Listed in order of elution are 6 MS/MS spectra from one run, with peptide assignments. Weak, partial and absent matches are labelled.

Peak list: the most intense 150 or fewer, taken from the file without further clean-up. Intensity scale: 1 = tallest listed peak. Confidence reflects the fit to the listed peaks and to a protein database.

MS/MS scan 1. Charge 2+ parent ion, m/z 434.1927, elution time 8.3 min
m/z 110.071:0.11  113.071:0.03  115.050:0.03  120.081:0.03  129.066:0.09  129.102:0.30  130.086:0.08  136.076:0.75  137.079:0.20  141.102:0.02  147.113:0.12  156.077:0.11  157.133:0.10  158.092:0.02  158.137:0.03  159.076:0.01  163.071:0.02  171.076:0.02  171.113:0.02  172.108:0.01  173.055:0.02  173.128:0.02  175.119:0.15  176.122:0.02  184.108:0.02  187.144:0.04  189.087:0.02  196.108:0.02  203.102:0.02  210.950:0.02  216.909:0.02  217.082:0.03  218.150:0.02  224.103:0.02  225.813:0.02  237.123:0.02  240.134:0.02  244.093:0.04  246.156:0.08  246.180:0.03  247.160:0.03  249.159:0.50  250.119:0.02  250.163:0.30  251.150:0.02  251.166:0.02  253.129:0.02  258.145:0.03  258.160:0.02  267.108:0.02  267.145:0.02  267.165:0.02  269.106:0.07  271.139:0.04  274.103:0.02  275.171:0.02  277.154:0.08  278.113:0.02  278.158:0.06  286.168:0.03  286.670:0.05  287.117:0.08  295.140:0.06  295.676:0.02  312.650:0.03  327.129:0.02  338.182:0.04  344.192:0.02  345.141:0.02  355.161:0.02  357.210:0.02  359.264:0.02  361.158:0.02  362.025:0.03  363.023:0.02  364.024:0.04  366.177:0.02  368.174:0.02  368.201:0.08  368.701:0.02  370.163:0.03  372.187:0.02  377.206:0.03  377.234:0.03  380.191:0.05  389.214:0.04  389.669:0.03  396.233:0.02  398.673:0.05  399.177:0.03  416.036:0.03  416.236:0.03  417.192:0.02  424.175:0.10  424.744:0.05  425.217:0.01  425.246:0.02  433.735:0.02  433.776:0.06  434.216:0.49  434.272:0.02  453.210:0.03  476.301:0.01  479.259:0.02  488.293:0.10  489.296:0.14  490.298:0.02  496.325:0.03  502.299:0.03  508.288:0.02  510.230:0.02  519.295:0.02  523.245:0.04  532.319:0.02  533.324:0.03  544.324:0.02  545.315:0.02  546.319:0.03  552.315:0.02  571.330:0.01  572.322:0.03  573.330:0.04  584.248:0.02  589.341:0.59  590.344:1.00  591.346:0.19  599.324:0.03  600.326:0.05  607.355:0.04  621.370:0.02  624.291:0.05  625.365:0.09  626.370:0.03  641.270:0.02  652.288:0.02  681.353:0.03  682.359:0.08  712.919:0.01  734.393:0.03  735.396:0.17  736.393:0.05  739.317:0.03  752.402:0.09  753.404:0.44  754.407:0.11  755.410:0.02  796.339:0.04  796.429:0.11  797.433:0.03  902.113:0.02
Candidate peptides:
- AGDTVHMH (fairly high, 90%)
Molecular formula: C35H54N12O12S
Bonds covered: 7 of 7
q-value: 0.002
Measured neutral mass: 866.371 Da
Cleavage: one end was not made by the enzyme
Order taken from the database: none
Assignments: 156.077 (y1); 287.117 (y2); 424.175 (y3); 523.245 (y4); 624.291 (y5); 312.650 (y5(2+)); 739.317 (y6); 370.163 (y6(2+)); 796.339 (y7); 398.673 (y7(2+)); 129.066 (b2); 244.093 (b3); 345.141 (b4); 269.106 (y2-H2O); 361.158 (y6-H2O(2+)); 389.669 (y7-H2O(2+)); 327.129 (b4-H2O); 110.071 (imm(H)); 399.177 (y7(2+) M+1)

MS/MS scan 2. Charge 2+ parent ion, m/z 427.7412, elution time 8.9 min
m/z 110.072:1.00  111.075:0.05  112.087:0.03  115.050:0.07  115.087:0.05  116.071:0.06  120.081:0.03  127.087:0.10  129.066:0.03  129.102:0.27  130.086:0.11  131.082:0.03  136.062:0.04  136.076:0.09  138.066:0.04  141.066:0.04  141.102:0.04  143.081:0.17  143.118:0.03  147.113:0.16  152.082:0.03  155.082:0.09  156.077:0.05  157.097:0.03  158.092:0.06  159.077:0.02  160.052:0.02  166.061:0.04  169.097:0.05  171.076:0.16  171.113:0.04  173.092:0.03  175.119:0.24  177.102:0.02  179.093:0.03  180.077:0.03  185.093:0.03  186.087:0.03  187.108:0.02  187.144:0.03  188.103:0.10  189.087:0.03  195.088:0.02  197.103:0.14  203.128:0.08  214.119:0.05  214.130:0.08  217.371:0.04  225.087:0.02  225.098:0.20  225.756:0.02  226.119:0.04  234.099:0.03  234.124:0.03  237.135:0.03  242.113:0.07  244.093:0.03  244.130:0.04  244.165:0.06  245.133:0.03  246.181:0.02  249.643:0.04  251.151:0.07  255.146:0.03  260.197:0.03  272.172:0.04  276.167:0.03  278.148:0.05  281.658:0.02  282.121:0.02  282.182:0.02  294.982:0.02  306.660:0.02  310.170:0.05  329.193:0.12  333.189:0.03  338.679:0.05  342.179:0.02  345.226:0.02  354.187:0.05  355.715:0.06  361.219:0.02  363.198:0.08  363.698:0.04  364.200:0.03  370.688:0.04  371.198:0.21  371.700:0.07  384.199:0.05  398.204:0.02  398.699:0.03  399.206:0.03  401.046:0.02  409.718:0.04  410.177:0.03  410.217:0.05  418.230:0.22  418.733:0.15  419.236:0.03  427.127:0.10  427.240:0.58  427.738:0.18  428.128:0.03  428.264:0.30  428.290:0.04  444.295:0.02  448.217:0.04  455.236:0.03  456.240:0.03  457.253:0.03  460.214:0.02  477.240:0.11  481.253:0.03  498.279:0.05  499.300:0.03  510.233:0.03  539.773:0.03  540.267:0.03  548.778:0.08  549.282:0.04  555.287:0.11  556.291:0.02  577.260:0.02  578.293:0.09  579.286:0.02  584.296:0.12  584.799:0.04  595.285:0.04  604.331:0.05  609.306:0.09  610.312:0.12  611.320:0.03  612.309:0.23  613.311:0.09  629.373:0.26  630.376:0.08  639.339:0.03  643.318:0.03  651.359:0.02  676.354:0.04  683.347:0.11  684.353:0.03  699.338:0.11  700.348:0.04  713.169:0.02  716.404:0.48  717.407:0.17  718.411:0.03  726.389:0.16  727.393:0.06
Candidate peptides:
- HSGQVGLR via the M+1 peak (low, 60%)
Measured neutral mass: 853.468 Da (M+1 peak)
Assignments: 175.119 (y1); 345.226 (y3); 444.295 (y4); 629.373 (y6); 716.404 (y7); 225.098 (b2); 282.121 (b3); 410.177 (b4); 158.092 (y1-NH3); 197.103 (a2); 418.230 (precursor-H2O(2+)); 342.179 (internal GQVG); 110.072 (imm(H)); 112.087 (imm(R-NH3)); 111.075 (imm(H) M+1); 418.733 (precursor-H2O(2+) M+1); 419.236 (precursor-H2O(2+) M+2); 630.376 (y6 M+1); 717.407 (y7 M+1); 718.411 (y7 M+2)

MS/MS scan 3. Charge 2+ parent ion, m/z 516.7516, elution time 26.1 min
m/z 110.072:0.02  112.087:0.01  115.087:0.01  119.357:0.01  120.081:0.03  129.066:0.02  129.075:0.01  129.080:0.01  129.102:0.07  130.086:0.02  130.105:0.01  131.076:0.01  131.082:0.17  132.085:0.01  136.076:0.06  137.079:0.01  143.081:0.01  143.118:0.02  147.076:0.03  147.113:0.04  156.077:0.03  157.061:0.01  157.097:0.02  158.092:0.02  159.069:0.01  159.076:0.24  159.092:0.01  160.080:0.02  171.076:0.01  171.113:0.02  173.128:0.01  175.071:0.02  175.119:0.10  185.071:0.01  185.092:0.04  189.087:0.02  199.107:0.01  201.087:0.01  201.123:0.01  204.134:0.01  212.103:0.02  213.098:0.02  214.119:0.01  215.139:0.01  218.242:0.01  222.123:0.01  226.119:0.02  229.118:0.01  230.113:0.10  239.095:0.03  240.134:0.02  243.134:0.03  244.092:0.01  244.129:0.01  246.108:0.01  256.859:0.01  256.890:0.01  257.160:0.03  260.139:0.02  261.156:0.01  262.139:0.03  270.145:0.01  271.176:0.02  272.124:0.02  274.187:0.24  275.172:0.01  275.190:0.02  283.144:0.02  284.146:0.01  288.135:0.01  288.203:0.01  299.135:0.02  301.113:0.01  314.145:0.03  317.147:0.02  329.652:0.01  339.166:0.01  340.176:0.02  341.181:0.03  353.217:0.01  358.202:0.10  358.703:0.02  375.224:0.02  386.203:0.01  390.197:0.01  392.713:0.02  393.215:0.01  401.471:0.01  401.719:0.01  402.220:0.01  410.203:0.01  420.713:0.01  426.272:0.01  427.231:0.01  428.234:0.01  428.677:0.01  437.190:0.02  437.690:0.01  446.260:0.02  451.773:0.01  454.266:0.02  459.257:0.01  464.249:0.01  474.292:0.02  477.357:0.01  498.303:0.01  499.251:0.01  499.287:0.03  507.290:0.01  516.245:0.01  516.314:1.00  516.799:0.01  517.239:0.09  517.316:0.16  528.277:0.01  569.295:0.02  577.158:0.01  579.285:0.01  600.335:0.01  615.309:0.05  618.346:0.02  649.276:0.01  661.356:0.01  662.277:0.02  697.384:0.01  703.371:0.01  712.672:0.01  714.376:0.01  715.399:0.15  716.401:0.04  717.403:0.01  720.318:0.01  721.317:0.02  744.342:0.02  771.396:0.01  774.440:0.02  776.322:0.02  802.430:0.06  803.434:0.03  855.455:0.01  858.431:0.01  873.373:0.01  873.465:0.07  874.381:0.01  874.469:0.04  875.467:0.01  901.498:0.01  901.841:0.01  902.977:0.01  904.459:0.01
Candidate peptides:
- SSSGVSTLTGH (fairly high, 90%)
Molecular formula: C41H69N13O18
Bonds covered: 9 of 10
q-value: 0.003
Measured neutral mass: 1031.489 Da
Cleavage: one end was not made by the enzyme
Order taken from the database: none
Assignments: 156.077 (y1); 213.098 (y2); 314.145 (y3); 427.231 (y4); 528.277 (y5); 615.309 (y6); 714.376 (y7); 771.396 (y8); 386.203 (y8(2+)); 858.431 (y9); 175.071 (b2); 420.713 (y9-H2O(2+)); 157.061 (b2-H2O); 244.092 (b3-H2O); 301.113 (b4-H2O); 147.076 (a2); 110.072 (imm(H))

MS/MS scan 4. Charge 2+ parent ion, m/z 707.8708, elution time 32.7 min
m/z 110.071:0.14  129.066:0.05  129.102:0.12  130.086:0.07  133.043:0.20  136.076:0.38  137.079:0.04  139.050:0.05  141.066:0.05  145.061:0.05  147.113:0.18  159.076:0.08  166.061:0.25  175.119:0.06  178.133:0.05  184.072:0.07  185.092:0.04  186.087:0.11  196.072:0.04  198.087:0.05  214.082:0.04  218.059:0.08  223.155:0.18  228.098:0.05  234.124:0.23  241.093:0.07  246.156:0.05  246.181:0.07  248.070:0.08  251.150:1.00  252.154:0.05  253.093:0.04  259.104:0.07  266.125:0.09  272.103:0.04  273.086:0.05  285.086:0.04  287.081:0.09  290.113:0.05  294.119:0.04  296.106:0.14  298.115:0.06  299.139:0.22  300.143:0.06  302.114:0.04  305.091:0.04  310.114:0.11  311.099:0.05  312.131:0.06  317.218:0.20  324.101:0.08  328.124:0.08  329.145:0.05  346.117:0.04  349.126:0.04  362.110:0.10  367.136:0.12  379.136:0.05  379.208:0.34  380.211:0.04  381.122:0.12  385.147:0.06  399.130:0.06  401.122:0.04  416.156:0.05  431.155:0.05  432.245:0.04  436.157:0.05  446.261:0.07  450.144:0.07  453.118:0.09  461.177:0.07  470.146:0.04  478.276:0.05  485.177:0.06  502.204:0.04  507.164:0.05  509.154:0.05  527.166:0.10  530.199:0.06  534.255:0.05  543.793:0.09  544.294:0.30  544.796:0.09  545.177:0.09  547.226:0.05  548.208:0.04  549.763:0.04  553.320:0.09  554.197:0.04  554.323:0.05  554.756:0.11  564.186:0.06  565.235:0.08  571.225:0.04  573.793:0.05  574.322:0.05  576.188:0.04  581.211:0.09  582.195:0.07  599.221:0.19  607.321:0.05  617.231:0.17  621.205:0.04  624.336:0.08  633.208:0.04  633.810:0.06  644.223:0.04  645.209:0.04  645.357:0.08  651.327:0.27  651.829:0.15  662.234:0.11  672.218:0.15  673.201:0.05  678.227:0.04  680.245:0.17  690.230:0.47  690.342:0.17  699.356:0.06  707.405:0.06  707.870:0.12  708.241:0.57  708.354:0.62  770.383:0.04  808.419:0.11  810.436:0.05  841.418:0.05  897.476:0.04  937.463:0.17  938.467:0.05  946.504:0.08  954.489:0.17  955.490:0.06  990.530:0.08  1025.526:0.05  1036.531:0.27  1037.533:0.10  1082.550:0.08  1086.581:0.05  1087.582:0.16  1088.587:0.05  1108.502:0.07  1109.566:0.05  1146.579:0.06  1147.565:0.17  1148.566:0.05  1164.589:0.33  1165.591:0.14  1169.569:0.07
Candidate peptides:
- LHQVEYAQEAVK (high, 99%)
Molecular formula: C63H99N17O20
Bonds covered: 11 of 11
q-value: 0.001
Measured neutral mass: 1413.727 Da
Cleavage: one end was not made by the enzyme
Order taken from the database: none
Assignments: 147.113 (y1); 246.181 (y2); 317.218 (y3); 446.261 (y4); 574.322 (y5); 645.357 (y6); 808.419 (y7); 937.463 (y8); 1036.531 (y9); 1164.589 (y10); 651.327 (y11(2+)); 251.150 (b2); 379.208 (b3); 478.276 (b4); 607.321 (b5); 770.383 (b6); 841.418 (b7); 549.763 (b9(2+)); 1169.569 (b10); 129.102 (y1-H2O); 130.086 (y1-NH3); 1146.579 (y10-H2O); 1147.565 (y10-NH3); 573.793 (y10-H2O(2+)); 223.155 (a2); 699.356 (precursor-NH3(2+)); 707.870 (precursor(2+)); 329.145 (internal AQE); 110.071 (imm(H)); 136.076 (imm(Y)); 137.079 (imm(Y) M+1); 252.154 (b2 M+1); 380.211 (b3 M+1); 651.829 (y11(2+) M+1); 938.467 (y8 M+1); 1037.533 (y9 M+1); 1148.566 (y10-NH3 M+1); 1165.591 (y10 M+1)

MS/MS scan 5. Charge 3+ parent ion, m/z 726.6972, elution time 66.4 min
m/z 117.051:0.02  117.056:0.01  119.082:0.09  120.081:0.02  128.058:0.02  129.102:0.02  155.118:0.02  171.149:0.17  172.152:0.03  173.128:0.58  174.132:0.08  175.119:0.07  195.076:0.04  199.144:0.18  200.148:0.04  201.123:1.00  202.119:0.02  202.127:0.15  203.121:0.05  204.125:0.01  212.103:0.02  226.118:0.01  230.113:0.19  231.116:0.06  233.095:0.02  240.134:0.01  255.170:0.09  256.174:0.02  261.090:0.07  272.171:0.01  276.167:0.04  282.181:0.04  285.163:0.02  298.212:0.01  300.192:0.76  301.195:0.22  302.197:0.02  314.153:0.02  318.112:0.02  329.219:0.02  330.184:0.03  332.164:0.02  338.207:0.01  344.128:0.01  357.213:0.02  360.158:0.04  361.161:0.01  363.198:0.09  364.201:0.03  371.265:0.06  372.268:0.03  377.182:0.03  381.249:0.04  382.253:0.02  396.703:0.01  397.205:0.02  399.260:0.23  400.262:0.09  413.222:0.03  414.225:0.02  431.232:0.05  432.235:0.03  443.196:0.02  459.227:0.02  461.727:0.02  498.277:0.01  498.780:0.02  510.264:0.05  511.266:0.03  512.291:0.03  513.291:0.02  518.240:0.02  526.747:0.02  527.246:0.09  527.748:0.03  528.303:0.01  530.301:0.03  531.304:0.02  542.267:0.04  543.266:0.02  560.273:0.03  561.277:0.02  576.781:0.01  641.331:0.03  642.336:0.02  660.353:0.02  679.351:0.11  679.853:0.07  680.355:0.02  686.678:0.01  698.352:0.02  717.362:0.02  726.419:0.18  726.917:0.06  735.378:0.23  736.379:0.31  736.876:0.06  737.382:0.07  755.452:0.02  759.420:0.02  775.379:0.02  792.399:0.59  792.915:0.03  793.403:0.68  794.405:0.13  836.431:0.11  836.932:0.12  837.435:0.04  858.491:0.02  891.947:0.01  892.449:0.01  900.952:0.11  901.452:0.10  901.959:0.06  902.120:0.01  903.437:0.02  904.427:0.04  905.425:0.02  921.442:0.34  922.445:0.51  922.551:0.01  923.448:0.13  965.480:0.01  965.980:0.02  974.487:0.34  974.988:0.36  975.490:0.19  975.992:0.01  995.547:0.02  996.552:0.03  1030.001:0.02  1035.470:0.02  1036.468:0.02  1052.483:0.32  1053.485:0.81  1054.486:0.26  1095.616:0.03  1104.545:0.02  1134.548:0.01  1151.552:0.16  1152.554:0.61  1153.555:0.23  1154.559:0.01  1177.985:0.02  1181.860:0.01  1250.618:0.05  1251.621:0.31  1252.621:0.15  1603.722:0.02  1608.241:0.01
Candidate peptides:
- TQFESLNPRPQWATASTSR via the M+1 peak (fairly high, 90%)
Molecular formula: C94H145N29O31
Bonds covered: 9 of 18
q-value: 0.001
Measured neutral mass: 2177.070 Da (M+1 peak)
Order taken from the database: T1-Q2, P8-R9, P10-S16, T17-S18
Assignments: 175.119 (y1); 363.198 (y3); 1104.545 (y10); 679.351 (y12(2+)); 736.379 (y13(2+)); 792.915 (y14(2+)); 836.431 (y15(2+)); 900.952 (y16(2+)); 974.487 (y17(2+)); 230.113 (b2); 377.182 (b3); 891.947 (y16-H2O(2+)); 965.480 (y17-H2O(2+)); 965.980 (y17-NH3(2+)); 1030.001 (y18-NH3(2+)); 212.103 (b2-H2O); 360.158 (b3-NH3); 202.119 (a2); 120.081 (imm(F)); 231.116 (b2 M+1); 361.161 (b3-NH3 M+1); 364.201 (y3 M+1); 679.853 (y12(2+) M+1); 680.355 (y12(2+) M+2); 736.876 (y13(2+) M+1); 737.382 (y13(2+) M+2); 836.932 (y15(2+) M+1); 837.435 (y15(2+) M+2); 892.449 (y16-H2O(2+) M+1); 901.452 (y16(2+) M+1); 901.959 (y16(2+) M+2); 974.988 (y17(2+) M+1); 975.490 (y17(2+) M+2); 975.992 (y17(2+) M+3)

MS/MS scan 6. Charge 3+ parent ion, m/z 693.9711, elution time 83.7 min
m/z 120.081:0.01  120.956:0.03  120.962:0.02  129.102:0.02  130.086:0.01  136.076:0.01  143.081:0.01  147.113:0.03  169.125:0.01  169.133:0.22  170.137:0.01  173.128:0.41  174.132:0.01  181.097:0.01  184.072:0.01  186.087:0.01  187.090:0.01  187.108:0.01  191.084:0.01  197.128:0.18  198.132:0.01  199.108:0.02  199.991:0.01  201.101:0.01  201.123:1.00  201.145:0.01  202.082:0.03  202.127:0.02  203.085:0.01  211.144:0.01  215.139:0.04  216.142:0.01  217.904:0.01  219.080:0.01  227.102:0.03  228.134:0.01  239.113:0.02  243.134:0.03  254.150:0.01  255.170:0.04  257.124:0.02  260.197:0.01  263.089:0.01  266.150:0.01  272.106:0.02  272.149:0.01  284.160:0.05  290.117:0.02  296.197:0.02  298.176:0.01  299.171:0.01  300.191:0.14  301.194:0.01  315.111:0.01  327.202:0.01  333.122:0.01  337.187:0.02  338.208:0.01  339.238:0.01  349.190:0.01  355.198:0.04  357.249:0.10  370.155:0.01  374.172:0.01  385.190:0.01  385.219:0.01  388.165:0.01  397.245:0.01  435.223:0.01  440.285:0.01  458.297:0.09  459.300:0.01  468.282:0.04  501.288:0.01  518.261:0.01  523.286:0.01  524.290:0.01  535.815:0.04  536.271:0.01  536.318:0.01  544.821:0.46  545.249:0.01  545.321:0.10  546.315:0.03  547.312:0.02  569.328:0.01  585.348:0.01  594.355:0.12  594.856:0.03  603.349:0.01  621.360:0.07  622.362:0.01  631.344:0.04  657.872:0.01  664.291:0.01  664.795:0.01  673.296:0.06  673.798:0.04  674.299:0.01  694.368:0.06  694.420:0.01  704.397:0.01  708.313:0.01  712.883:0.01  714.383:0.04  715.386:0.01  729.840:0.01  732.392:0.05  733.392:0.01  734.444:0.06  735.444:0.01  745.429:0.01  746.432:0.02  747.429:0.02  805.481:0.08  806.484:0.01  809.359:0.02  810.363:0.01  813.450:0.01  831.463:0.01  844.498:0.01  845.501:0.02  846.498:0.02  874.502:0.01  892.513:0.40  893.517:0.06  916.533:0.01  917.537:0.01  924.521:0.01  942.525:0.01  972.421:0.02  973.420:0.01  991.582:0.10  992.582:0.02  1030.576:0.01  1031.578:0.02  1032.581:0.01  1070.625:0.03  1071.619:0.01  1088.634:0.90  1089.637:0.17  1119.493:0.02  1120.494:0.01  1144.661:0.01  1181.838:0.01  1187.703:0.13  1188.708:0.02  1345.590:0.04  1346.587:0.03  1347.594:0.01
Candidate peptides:
- GGSMMASLPEFYTYC[+57.0215]HTK (fairly high, 90%)
Molecular formula: C91H134N22O28S3
Bonds covered: 11 of 17
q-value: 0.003
Measured neutral mass: 2078.891 Da
Cleavage: one end was not made by the enzyme
Order taken from the database: G1-S3, M5-S7, P9-E10, H16-T17
Assignments: 147.113 (y1); 385.219 (y3); 545.249 (y4); 708.313 (y5); 809.359 (y6); 972.421 (y7); 1119.493 (y8); 1345.590 (y10); 673.296 (y10(2+)); 729.840 (y11(2+)); 202.082 (b3); 333.122 (b4); 129.102 (y1-H2O); 130.086 (y1-NH3); 664.291 (y10-H2O(2+)); 184.072 (b3-H2O); 315.111 (b4-H2O); 120.081 (imm(F)); 136.076 (imm(Y)); 664.795 (y10-H2O(2+) M+1); 673.798 (y10(2+) M+1); 674.299 (y10(2+) M+2); 810.363 (y6 M+1); 973.420 (y7 M+1); 1120.494 (y8 M+1); 1346.587 (y10 M+1); 1347.594 (y10 M+2)

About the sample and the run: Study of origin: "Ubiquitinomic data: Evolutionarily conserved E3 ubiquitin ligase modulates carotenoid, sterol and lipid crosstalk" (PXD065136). The origin of the sample is Phaffia rhodozyma. The study asks how the E3 ubiquitin ligase PTR1 regulates carotenoid, sterol and lipid metabolism in the astaxanthin-producing yeast Xanthophyllomyces dendrorhous. Ubiquitinated peptides from wild-type strain CBS 6938 cells were compared with those from a PTR1-disrupted mutant. Recorded for this sample: strain: CBS 6938; material: cells; time: 12 h culture; extract: K-ε-GG ubiquitin remnant peptide enrichment. Enzymatic digestion was performed using trypsin. Fragmentation by HCD; spectra measured on Q Exactive HF-X.